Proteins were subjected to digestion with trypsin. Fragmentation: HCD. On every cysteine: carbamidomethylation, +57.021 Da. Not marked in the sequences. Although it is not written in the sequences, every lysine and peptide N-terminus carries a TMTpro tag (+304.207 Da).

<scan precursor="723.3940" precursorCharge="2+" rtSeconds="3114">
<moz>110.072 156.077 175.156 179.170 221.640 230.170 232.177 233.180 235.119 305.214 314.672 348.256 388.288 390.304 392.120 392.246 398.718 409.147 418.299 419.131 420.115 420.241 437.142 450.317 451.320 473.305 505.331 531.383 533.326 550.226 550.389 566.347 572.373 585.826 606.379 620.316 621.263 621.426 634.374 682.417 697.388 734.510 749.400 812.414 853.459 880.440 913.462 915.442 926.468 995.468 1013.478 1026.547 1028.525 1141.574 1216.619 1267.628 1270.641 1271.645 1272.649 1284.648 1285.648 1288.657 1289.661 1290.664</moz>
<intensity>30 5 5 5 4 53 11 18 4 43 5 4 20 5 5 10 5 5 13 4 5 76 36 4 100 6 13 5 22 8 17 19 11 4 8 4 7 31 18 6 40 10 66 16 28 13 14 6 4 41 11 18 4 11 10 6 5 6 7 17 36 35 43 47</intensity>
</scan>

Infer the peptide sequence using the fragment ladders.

Precursor record: m/z 723.3940 | charge 2+ | neutral mass 1444.773 Da.

The y ladder begins at 19.018 (water plus a proton) and is read from the C-terminus:
y1 451.320: +432.302 = K(+304.21)
y2 566.347: +115.027 = D
y3 697.388: +131.041 = M
y4 812.414: +115.026 = D
y5 913.462: +101.048 = T
y6 1026.547: +113.085 = L/I
Interval from the last y ion to the full peptide (MH+): 419.23 = D with the terminal +304.21

The b series goes from the N-terminus, and its starting value is a proton (1.007):
b1 420.241: +419.234 = D with the terminal +304.21
b2 533.326: +113.085 = L/I
b3 634.374: +101.048 = T
b4 749.400: +115.026 = D
b5 880.440: +131.040 = M
b6 995.468: +115.028 = D
The whole peptide (MH+ - H2O) lies 432.30 above the last b ion, matching K(+304.21)

The peptide that matches is DLTDMDK, with a calculated mass of 1444.773 Da. The masses do not tell L from I, so that choice is not read from the ladders.

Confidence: 0.99
Annotated peaks: 305.214 whole tag, 392.246 a(1), 420.241 b(1), 451.320 y(1), 505.331 a(2), 533.326 b(2), 566.347 y(2), 606.379 a(3), 634.374 b(3), 697.388 y(3), 749.400 b(4), 812.414 y(4), 880.440 b(5), 913.462 y(5), 995.468 b(6), 1026.547 y(6)